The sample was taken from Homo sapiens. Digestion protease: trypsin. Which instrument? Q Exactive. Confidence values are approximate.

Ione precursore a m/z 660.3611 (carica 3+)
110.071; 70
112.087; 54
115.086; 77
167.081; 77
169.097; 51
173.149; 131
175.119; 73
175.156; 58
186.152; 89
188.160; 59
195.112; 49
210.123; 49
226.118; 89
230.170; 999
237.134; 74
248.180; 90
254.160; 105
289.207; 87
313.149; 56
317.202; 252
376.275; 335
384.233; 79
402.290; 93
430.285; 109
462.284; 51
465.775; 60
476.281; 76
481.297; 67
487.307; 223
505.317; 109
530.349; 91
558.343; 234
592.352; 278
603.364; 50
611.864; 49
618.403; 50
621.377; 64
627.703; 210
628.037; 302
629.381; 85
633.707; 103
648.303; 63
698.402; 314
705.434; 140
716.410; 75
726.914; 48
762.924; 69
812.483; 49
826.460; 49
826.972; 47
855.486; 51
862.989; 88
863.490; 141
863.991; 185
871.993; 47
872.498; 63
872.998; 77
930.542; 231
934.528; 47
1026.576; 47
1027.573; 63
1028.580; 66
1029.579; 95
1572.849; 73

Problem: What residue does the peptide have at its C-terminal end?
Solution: K, that is, lysine.

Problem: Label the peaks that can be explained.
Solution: 230.170 whole tag | 376.275 y1 | 698.402 b6-H3PO4 | 628.037 p-H3PO4^3+ M+1 | 592.352 y8^2+ | 317.202 b1 | 558.343 b4 | 930.542 y6 | 487.307 b3 | 627.703 p-H3PO4^3+ | 705.434 y4 | 505.317 y2 | 430.285 b2 | 402.290 a2 | 530.349 a4 | 289.207 a1 | 629.381 b5 | 476.281 b8-H3PO4^2+ | 465.775 y6^2+ | 313.149 internal PQS | 112.087 imm. R-NH3 | 618.403 y3

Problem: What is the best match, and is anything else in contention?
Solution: [TMT6plex]-SIGAAS[Phospho]PRPQSLEK[TMT6plex]
Probability correct: 99%

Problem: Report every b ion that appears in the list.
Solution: b1, b2, b3, b4 and b5.

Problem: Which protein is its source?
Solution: Histone-lysine N-methyltransferase, H3 lysine-36 specific (NSD1, Q96L73), residues 2364 to 2377.

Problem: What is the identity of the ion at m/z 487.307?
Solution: m/z 487.307, ion b3, the first 3 residues (SIG), charge 1+.

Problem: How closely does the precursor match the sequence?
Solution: theoretical_mz=660.3624; error=-2.0 ppm.